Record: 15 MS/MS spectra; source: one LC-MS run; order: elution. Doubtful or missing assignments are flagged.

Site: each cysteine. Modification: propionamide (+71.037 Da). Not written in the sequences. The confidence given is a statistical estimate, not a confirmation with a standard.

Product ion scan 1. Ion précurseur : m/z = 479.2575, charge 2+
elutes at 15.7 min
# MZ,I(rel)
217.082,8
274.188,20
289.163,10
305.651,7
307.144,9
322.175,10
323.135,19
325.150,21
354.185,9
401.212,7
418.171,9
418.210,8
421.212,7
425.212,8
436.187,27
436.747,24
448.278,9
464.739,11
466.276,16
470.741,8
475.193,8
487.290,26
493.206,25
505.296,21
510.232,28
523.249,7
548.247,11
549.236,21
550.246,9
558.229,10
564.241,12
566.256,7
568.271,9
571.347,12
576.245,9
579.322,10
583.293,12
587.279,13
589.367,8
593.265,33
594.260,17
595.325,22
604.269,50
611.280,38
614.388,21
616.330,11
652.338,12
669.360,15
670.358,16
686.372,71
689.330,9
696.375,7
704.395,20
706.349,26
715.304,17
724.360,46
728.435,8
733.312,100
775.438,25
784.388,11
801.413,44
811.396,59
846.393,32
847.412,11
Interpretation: GVD(-18.01)AQGTLSK
Reliability: strong
PTMs: dehydration on D3; Precursor error: +8.1 ppm; Cleavages seen: 8 of 9; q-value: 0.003; Precursor neutral mass: 956.500 Da
Assignments: 811.40 = b9 | 724.36 = b8 | 801.41 = y8 | 611.28 = b7 | 593.27 = b7-H2O | 510.23 = b6 | 436.19 = b5-NH3 | 487.29 = y5-H2O | 706.35 = b8-H2O | 493.21 = b6-NH3 | 325.15 = b4 | 505.30 = y5 | 704.40 = y7 | 616.33 = y6-NH3 | 784.39 = y8-NH3 | 448.28 = y4 | 307.14 = b4-H2O | 470.74 = prec-NH3 2+ | 401.21 = y8 2+

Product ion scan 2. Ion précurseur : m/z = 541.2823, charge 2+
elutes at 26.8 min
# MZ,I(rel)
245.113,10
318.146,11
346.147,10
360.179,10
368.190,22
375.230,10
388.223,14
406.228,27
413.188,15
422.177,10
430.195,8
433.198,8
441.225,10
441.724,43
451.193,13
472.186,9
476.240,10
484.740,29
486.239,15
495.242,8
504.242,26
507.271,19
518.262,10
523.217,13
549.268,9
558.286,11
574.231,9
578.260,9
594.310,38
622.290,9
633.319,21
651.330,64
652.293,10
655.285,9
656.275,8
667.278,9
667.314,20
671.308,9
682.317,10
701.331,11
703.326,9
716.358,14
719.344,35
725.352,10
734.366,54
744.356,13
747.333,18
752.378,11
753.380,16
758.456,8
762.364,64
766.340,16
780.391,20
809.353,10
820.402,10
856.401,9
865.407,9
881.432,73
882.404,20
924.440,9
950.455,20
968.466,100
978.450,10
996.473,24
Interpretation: ISFT(-18.01)GSTTTGK
Reliability: strong
PTMs: dehydration on T4; Precursor error: +4.5 ppm; Cleavages seen: 7 of 10; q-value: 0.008; Precursor neutral mass: 1080.550 Da
Assignments: 968.47 = y10 | 881.43 = y9 | 651.33 = y7 | 734.37 = y8 | 594.31 = y6 | 484.74 = y10 2+ | 406.23 = y4 | 633.32 = y7-H2O | 950.46 = y10-H2O | 507.27 = y5 | 716.36 = y8-H2O | 388.22 = y4-H2O | 318.15 = internal-SFT(-18.01) | 441.23 = y9 2+

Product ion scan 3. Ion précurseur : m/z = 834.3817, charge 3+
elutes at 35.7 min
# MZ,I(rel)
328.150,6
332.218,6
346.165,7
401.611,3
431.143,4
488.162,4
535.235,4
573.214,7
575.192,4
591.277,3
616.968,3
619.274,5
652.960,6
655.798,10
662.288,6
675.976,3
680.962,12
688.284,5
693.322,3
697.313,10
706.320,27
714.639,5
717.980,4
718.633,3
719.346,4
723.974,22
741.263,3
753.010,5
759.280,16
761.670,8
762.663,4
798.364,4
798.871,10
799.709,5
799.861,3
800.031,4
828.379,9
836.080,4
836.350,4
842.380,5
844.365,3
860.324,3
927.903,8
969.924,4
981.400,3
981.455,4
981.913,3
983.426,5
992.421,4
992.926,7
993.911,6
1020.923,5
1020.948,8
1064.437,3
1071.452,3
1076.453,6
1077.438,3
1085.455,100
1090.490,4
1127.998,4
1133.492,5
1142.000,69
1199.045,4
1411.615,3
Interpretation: AHHPTSQHGDLETPSSGDEGEILS
Reliability: strong
PTMs: none; Precursor error: +5.2 ppm; Cleavages seen: 9 of 23; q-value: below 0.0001; Precursor neutral mass: 2500.123 Da; Specificity: one end was not made by the enzyme
Assignments: 1085.46 = b21 2+ | 1142.00 = b22 2+ | 706.32 = b13 2+ | 655.80 = b12 2+ | 697.31 = b13-H2O 2+ | 828.38 = prec-H2O 3+ | 927.90 = b18 2+ | 573.21 = internal-PSSGDE | 346.17 = b3 | 992.93 = b19 2+ isotope | 1076.45 = b21-H2O 2+ | 332.22 = y3 | 328.15 = b3-H2O | 1133.49 = b22-NH3 2+ | 983.43 = b19-H2O 2+ | 1090.49 = y11 | 798.36 = b15 2+ | 431.14 = internal-DEGE | 992.42 = b19 2+ | 591.28 = b11 2+

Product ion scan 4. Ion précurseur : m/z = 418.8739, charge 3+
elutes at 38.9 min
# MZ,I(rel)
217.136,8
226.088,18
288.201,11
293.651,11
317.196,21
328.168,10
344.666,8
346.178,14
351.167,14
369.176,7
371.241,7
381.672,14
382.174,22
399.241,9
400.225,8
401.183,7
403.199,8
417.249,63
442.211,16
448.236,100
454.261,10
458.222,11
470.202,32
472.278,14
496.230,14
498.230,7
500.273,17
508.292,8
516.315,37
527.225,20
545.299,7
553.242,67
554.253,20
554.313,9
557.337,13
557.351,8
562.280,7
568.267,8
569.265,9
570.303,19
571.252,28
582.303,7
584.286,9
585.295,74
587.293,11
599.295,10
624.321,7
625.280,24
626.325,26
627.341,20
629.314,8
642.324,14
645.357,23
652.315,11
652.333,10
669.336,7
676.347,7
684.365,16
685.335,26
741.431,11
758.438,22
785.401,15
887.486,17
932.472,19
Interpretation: QD(-18.01)PFTVHMAAR
Reliability: strong
PTMs: dehydration on D2; Precursor error: +1.9 ppm; Cleavages seen: 6 of 10; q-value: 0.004; Precursor neutral mass: 1253.600 Da
Assignments: 448.24 = y4 | 585.30 = y5 | 553.24 = b5-H2O | 470.20 = b4 | 571.25 = b5 | 317.20 = y3 | 932.47 = y8 | 684.37 = y6 | 442.21 = a4 | 785.40 = y7 | 496.23 = b9-H2O 2+ | 346.18 = internal-PFT | 652.32 = b6-H2O | 458.22 = y8-NH3 2+ | 328.17 = internal-PFT-H2O | 568.27 = y5-NH3 | 582.30 = internal-PFTVH

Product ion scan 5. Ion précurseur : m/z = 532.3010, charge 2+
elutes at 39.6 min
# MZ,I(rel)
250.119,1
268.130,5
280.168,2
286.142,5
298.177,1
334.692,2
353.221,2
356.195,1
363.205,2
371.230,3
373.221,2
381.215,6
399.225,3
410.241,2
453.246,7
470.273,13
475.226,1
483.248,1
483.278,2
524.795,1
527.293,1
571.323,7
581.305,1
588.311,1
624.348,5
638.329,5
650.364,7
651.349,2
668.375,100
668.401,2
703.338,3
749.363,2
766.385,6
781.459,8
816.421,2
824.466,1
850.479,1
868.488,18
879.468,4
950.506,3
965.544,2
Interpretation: IAIQSQFTR
Reliability: moderate
Alternative assignments: LAIQSFASAR [very weak]
Another sequence also explains some of the peaks.
Precursor neutral mass: 1062.587 Da
Assignments (first sequence): 766.39 = y6 | 624.35 = b6-NH3 | 638.33 = y5 | 879.47 = y7 | 950.51 = y8 | 749.36 = y6-NH3

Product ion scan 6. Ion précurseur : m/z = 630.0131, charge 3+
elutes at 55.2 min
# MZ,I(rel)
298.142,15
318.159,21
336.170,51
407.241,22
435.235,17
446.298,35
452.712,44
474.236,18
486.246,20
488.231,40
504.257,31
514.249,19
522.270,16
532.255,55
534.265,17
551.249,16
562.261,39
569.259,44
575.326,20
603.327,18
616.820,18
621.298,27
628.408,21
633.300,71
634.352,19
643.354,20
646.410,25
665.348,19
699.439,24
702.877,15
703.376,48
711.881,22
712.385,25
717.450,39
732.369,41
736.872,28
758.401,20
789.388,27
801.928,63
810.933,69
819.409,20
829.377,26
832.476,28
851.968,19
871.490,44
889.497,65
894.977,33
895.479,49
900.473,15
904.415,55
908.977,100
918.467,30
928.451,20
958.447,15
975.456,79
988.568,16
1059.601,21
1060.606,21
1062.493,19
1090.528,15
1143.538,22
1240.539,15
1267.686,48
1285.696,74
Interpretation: no peptide assigned
Precursor neutral mass: 1887.017 Da

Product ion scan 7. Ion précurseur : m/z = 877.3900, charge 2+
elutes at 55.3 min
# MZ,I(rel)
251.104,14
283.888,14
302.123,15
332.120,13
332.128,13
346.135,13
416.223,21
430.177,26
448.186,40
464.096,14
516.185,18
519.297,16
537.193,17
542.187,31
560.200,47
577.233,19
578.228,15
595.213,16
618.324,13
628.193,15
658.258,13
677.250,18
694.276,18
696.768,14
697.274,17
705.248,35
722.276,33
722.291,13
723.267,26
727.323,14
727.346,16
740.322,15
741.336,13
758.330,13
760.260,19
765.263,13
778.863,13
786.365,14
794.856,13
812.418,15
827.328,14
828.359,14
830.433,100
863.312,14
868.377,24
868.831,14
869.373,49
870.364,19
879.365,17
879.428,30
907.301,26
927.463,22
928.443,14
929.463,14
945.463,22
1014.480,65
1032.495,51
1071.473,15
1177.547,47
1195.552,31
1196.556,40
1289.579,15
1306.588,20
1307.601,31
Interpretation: ADNFEYS(-18.01)DPVDGSISR
Reliability: very weak
Alternative assignments: ADNFEYSD(-18.01)PVDGSISR [very weak]
The site of the modification is ambiguous.
Precursor neutral mass: 1752.765 Da
Assignments (first sequence): 830.43 = y8 | 1014.48 = y10 | 560.20 = b5-NH3 | 1177.55 = y11 | 448.19 = b4 | 722.28 = b6-H2O | 1307.60 = y12 isotope | 907.30 = b8-NH3 | 430.18 = b4-H2O | 723.27 = b6-NH3 | 868.38 = prec-H2O 2+ | 927.46 = y9-H2O | 945.46 = y9 | 1306.59 = y12 | 577.23 = b5 | 519.30 = y5 | 812.42 = y8-H2O | 1289.58 = y12-NH3 | 727.32 = y13 2+ | 928.44 = y9-NH3

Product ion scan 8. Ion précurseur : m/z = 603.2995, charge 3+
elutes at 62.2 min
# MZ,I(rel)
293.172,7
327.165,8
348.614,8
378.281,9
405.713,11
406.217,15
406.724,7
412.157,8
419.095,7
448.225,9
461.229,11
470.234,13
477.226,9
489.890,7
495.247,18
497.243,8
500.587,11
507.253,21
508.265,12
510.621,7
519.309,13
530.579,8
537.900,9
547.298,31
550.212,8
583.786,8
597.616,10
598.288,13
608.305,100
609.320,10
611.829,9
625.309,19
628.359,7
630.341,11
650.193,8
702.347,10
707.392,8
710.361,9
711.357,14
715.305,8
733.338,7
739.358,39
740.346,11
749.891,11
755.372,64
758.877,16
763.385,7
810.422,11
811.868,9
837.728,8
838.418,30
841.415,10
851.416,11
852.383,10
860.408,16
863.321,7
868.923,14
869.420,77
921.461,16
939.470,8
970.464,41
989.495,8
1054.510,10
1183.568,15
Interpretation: AGYPHVNVTNFTSSWK
Reliability: very strong
PTMs: none; Precursor error: +4.3 ppm; Cleavages seen: 10 of 15; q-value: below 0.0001; Precursor neutral mass: 1806.877 Da; Specificity: one end was not made by the enzyme
Assignments: 608.31 = y5 | 869.42 = y7 | 755.37 = y6 | 970.46 = y8 | 739.36 = b7 | 547.30 = internal-PHVNV | 838.42 = b8 | 507.25 = y4 | 625.31 = b6 | 758.88 = y13 2+ | 860.41 = y15-NH3 2+ | 921.46 = b9-H2O | 1183.57 = y10 | 711.36 = a7 | 868.92 = y15 2+ | 470.23 = b9 2+ | 810.42 = a8 | 851.42 = y7-H2O | 461.23 = b9-H2O 2+ | 597.62 = prec-NH3 3+ | 852.38 = y7-NH3 | 477.23 = y8-NH3 2+ | 710.36 = y12 2+ | 939.47 = b9 | 583.79 = y10-NH3 2+

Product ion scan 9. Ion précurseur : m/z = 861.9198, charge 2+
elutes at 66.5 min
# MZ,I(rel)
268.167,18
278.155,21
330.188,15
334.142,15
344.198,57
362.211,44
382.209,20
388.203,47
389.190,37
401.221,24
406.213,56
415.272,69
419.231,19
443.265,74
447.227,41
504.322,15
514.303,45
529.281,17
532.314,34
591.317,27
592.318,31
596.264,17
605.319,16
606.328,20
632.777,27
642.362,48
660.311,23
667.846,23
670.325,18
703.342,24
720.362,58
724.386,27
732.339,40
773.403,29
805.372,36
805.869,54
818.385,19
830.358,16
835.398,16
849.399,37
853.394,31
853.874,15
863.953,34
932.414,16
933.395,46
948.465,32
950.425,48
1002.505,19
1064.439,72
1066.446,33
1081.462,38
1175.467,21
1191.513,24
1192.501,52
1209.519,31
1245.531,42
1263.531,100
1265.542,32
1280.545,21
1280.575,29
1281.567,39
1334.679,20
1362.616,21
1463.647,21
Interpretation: IFT(-18.01)VAQMDDNSIQMK
Reliability: moderate
Precursor neutral mass: 1721.825 Da
Assignments: 1263.53 = y11-NH3 | 443.27 = b4 | 1064.44 = y9-NH3 | 415.27 = a4 | 344.20 = b3 | 406.21 = y3 | 805.87 = y14 2+ isotope | 1192.50 = y10-NH3 | 950.43 = y8 | 642.36 = b6 | 388.20 = y3-H2O | 933.40 = y8-NH3 | 514.30 = b5 | 1081.46 = y9 | 389.19 = y3-NH3 | 805.37 = y14 2+ | 853.39 = prec-NH3 2+ | 1209.52 = y10 | 773.40 = b7 | 1191.51 = y10-H2O | 703.34 = y6-NH3 | 401.22 = internal-FT(-18.01)VA | 278.16 = y2 | 1362.62 = y12-NH3 | 606.33 = y5 | 382.21 = internal-T(-18.01)VAQ | 596.26 = y10-H2O 2+ | 835.40 = y7 | 932.41 = y8-H2O

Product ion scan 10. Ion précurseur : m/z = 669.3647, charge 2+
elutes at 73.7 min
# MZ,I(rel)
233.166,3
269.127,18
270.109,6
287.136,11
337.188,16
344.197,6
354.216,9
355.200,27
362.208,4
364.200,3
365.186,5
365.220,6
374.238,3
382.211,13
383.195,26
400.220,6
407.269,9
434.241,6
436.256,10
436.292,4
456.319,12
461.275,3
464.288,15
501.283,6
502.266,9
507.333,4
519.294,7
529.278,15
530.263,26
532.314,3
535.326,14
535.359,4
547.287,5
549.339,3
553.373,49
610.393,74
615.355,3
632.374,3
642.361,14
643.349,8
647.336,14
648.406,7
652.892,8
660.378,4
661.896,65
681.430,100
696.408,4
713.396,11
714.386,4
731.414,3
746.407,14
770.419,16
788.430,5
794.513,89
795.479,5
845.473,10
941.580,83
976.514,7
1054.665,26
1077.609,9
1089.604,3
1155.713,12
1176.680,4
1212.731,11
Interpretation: FTLMVVGESGLGK
Reliability: strong
PTMs: none; Precursor error: +6.6 ppm; Cleavages seen: 7 of 12; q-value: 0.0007; Precursor neutral mass: 1336.715 Da; Specificity: one end was not made by the enzyme
Assignments: 746.41 = y8 | 647.34 = y7 | 845.47 = y9 | 976.51 = y10 | 344.20 = b3-H2O | 362.21 = b3 | 1089.60 = y11 | 461.28 = y5 | 374.24 = y4

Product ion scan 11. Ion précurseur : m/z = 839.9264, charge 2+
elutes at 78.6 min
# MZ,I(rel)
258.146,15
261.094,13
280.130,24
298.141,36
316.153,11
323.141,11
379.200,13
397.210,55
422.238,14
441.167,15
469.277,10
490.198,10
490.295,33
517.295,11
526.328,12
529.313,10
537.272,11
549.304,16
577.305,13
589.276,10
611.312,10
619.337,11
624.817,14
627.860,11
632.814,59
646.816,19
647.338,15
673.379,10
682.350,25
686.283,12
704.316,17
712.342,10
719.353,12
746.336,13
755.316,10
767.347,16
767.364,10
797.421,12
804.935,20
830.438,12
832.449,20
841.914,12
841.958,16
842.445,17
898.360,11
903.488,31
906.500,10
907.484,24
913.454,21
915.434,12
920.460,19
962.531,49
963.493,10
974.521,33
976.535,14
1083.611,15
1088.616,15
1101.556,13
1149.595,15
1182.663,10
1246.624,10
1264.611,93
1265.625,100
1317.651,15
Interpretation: MEVDDLAANVETLTR picked at isotope +2
Reliability: strong
PTMs: none; Cleavages seen: 6 of 14; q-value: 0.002; Precursor neutral mass: 1677.838 Da (M+2 peak)
Assignments: 490.30 = y4 | 974.52 = y9 | 903.49 = y8 | 832.45 = y7 | 1317.65 = y12 | 619.34 = y5

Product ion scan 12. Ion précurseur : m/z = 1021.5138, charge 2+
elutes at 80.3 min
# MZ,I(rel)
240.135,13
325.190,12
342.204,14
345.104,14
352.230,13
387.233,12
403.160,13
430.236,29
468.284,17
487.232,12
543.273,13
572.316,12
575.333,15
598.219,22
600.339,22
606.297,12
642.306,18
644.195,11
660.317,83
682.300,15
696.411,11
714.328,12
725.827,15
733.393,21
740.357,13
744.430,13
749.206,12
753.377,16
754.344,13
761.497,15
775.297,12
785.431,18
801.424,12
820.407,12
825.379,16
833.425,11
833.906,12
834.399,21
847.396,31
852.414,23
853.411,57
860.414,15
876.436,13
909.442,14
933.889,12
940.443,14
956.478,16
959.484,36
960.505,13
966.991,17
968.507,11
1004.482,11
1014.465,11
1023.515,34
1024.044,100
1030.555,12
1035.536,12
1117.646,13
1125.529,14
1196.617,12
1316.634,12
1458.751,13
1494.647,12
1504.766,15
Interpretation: VELS(+27.99)EQQLQLWPSDVDK
Reliability: very weak
Alternative assignments: (+27.99)-VELSEQQLQLWPSDVDK [very weak]
The site of the modification is ambiguous.
Precursor neutral mass: 2041.013 Da
Assignments (first sequence): 660.32 = y6 | 959.48 = y8 | 642.31 = y6-H2O | 825.38 = b7-NH3 | 342.20 = b3 | 714.33 = b6 | 1196.62 = b10

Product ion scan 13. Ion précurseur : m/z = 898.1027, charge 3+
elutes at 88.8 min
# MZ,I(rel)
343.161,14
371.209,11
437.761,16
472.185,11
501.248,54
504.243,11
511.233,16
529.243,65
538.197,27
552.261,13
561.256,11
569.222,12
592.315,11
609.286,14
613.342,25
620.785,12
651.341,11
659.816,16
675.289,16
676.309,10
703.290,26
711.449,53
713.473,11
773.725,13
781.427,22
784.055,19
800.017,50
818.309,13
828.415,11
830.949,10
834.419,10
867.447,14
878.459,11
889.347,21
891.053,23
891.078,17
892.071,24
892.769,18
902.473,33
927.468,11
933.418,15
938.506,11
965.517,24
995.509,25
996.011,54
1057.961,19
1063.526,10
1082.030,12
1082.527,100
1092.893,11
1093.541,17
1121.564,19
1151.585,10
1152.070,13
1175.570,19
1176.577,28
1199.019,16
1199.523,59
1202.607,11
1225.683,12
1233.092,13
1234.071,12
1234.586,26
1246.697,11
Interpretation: GGLDWCN(+0.98)AGWLSDGSVQYPITKPR
Reliability: strong
PTMs: deamidation on N7; Precursor error: +4.1 ppm; Cleavages seen: 8 of 23; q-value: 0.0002; Precursor neutral mass: 2691.286 Da
Assignments: 1082.53 = y19 2+ | 529.24 = b5 | 501.25 = a5 | 996.01 = y18 2+ isotope | 711.45 = y6 | 902.47 = y16 2+ | 703.29 = b6 | 995.51 = y18 2+ | 889.35 = b8 | 1175.57 = y20 2+ | 675.29 = a6 | 437.76 = y7 2+ | 511.23 = b5-H2O | 343.16 = b4 | 818.31 = b7 | 1233.09 = y21 2+

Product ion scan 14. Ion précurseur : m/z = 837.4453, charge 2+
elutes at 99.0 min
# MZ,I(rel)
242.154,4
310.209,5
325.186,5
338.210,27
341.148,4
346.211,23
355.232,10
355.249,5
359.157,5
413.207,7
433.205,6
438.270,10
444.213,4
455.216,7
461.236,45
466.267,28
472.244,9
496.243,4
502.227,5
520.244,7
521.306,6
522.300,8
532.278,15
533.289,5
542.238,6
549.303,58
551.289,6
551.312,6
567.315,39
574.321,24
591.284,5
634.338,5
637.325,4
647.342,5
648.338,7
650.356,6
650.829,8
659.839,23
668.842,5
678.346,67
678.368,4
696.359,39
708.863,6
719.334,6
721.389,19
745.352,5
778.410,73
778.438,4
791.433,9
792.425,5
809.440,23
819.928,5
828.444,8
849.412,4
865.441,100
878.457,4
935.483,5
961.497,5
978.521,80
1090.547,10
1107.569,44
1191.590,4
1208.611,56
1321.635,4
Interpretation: (-18.01)-ELLQTELSGFLDAQK
Reliability: moderate
Precursor neutral mass: 1672.876 Da
Assignments: 865.44 = y8 | 978.52 = y9 | 778.41 = y7 | 678.35 = b6-H2O | 549.30 = b5-H2O | 1208.61 = y11 | 461.24 = y4 | 1107.57 = y10 | 567.32 = b5 | 696.36 = b6 | 466.27 = b4 | 338.21 = b3 | 574.32 = y5 | 659.84 = y12-H2O 2+ | 346.21 = y3 | 809.44 = b7 | 721.39 = y6 | 1090.55 = y10-NH3 | 438.27 = a4 | 355.23 = internal-LLQ | 472.24 = internal-LQTE | 791.43 = b7-H2O | 828.44 = prec-H2O 2+ | 935.48 = b9-H2O | 359.16 = internal-QTE | 961.50 = y9-NH3 | 668.84 = y12 2+ | 878.46 = b8-H2O | 1191.59 = y11-NH3 | 341.15 = internal-QTE-H2O | 444.21 = y4-NH3

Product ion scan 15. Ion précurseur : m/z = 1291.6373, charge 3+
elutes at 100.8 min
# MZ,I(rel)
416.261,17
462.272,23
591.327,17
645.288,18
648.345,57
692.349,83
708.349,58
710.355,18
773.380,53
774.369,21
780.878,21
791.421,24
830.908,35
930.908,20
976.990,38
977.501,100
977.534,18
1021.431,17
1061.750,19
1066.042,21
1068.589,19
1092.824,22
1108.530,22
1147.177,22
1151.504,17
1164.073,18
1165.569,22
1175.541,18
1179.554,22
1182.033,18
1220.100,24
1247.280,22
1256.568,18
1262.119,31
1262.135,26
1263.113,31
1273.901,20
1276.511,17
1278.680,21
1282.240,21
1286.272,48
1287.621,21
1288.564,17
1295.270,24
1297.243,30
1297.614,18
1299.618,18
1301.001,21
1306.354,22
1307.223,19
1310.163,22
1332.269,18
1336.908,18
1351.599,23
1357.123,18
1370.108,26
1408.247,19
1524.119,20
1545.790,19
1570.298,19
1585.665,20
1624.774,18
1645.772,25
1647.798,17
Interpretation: SNGLGPVMSGNTAYPVISCPPLTPDWGVQDVWSSLR picked at isotope +1
Reliability: very weak
Alternative assignments: SNGLGPVMSGNTAYPVISCPPLTPDWGVQ(+0.98)DVWSSLR [very weak]; SNGLGPVMSGNTAYPVISCPPLTPDWGVQDVWSSLR(+0.98) [very weak]
Precursor neutral mass: 3871.890 Da (M+1 peak)
Assignments (first sequence): 648.35 = y5 | 976.99 = y17 2+ | 1262.14 = y22 2+ | 1645.77 = y14 | 462.27 = y4 | 1164.07 = y20 2+

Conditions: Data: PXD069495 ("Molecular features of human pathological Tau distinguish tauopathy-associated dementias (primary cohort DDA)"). Sample source (organism): Homo sapiens. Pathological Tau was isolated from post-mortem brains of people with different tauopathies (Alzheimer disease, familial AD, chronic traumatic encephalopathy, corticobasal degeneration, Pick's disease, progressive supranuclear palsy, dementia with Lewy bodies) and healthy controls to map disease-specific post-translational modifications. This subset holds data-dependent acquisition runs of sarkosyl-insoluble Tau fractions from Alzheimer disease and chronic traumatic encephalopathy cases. The sample: material: cerebral cortex; clinical group: Alzheimer disease; extract: sarkosyl-insoluble fraction. Protease for the digest: trypsin. The experiment used timsTOF Pro as its mass spectrometer.